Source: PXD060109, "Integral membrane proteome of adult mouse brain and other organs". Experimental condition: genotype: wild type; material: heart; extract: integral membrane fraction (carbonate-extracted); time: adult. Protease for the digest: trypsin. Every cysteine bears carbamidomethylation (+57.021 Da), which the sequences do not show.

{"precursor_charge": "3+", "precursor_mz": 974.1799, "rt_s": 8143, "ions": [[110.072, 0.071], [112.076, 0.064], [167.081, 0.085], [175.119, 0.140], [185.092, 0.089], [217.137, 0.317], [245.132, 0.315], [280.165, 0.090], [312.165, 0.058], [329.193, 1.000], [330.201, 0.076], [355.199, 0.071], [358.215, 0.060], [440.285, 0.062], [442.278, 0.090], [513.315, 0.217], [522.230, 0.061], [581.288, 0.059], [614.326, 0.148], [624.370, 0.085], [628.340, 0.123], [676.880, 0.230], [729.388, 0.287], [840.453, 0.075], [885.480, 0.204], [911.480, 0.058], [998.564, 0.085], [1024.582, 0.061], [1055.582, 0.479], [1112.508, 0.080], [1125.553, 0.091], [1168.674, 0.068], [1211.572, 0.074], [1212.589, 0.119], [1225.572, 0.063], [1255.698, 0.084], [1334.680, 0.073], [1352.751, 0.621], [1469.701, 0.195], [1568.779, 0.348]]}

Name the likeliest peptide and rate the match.
MLISSEDVLHSWAVPSLGLK[+27.9949]TDAIPGR (probable, 90%)

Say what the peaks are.
110.072 is imm(H), 167.081 is int PS-18, 175.119 is y1, 185.092 is int PS, 217.137 is a2, 245.132 is b2, 312.165 is y3-17, 329.193 is y3, 355.199 is int AVPS, 358.215 is b3, 440.285 is int LGLK[+27.9949], 442.278 is y4, 513.315 is y5, 624.370 is int PSLGLK[+27.9949], 628.340 is y6, 676.880 is y13^2, 729.388 is y7, 885.480 is y8, 998.564 is y9, 1055.582 is y10, 1125.553 is b10, 1168.674 is y11, 1212.589 is b11, 1255.698 is y12, 1352.751 is y13, 1469.701 is b13, 1568.779 is b14

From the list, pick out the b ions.
b2, b3, b10, b11, b13 and b14.